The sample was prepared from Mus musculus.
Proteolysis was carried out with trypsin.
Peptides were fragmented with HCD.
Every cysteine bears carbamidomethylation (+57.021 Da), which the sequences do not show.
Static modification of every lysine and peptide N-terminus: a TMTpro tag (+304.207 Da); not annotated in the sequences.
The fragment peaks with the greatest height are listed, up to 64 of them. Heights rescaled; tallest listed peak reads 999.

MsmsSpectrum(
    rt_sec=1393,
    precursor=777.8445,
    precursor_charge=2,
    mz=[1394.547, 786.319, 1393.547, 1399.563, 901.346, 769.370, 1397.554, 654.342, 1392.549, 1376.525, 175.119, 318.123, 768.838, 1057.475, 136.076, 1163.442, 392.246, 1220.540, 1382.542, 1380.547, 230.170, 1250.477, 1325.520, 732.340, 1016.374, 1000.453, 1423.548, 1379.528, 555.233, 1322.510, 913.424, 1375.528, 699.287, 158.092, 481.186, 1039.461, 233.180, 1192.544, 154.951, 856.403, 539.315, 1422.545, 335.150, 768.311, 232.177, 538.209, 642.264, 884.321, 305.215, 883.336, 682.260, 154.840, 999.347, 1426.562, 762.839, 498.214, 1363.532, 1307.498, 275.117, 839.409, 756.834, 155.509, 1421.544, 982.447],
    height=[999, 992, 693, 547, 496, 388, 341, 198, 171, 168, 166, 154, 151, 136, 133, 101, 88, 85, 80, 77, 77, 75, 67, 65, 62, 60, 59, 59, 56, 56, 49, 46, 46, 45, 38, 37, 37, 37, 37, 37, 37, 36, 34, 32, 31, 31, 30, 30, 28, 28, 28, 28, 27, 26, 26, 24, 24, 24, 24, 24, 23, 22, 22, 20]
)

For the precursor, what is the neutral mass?
The value is 1553.674 Da, the product of (m/z − 1.00728) and 2.

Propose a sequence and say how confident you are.
#1 SFDDSGSGYCR 99%

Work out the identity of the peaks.
imm(Y) at 136.076; y1-NH3 at 158.092; y1 at 175.119; cleaved tag at 305.215; y2-NH3 at 318.123; y2 at 335.150; b1 at 392.246; y3-NH3 at 481.186; y3 at 498.214; y4-NH3 at 538.209; b2 at 539.315; y4 at 555.233; y5 at 642.264; b3 at 654.342; y6-NH3 at 682.260; y6 at 699.287; y7-H2O at 768.311; parent-H2O++ at 768.838; b4 at 769.370; y7 at 786.319; b5 at 856.403; y8-H2O at 883.336; y8-NH3 at 884.321; y8 at 901.346; b6 at 913.424; b7-H2O at 982.447; y9-NH3 at 999.347; b7 at 1000.453; y9 at 1016.374; b8-H2O at 1039.461; b8 at 1057.475; y10 at 1163.442; a9 at 1192.544; b9 at 1220.540